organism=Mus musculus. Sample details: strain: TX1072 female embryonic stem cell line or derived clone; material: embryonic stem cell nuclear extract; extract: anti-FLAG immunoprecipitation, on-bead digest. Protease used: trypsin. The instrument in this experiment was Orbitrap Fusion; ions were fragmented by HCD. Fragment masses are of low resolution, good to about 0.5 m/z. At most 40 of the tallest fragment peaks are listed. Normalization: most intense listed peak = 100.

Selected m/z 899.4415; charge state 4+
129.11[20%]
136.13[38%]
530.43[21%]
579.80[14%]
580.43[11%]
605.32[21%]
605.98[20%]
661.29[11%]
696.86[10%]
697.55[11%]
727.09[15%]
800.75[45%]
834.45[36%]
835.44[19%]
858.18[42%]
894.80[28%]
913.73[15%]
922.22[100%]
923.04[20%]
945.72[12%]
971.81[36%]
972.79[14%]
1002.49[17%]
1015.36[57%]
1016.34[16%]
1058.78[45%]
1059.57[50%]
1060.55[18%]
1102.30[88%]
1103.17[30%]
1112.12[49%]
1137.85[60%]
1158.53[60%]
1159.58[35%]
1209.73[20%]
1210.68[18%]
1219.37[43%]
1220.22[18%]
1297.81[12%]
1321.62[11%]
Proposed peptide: (-17.03)-QSPWHSQPAGVYASSSVQDFSRPPPQLLSTSNR (confidence 99%)
PTMs: cyclisation to pyroglutamate on the N-terminus | Elemental formula: C158H236N46O51 | Theoretical neutral mass: 3593.7288 Da | Error: +2.3 ppm | Share of listed intensity explained: 77% | Backbone bonds with an ion: 13 of 32 | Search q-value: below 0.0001 | Protein: LIM domain only 7 (Lmo7, A0AAQ4VMW3) | Location: 1561-1593 | Residues the ladder does not order: Q1-Q7, P8-A9, S21-R22, P23-R33
Matched peaks: 1209.73 is y11 | 605.32 is y11++ | 727.09 is y13++ | 800.75 is y14++ | 858.18 is y15++ | 922.22 is y16++ | 971.81 is y17++ | 1058.78 is y19++ | 1102.30 is y20++ | 1137.85 is y21++ | 1219.37 is y22++ | 834.45 is b7 | 1002.49 is b9 | 1059.57 is b10 | 530.43 is b10++ | 1158.53 is b11 | 579.80 is b11++ | 1321.62 is b12 | 661.29 is b12++ | 696.86 is b13++ | 1015.36 is y18++ or y9 | 136.13 is imm(Y) | 835.44 is b7 isotope | 1060.55 is b10 isotope | 1159.58 is b11 isotope | 1210.68 is y11 isotope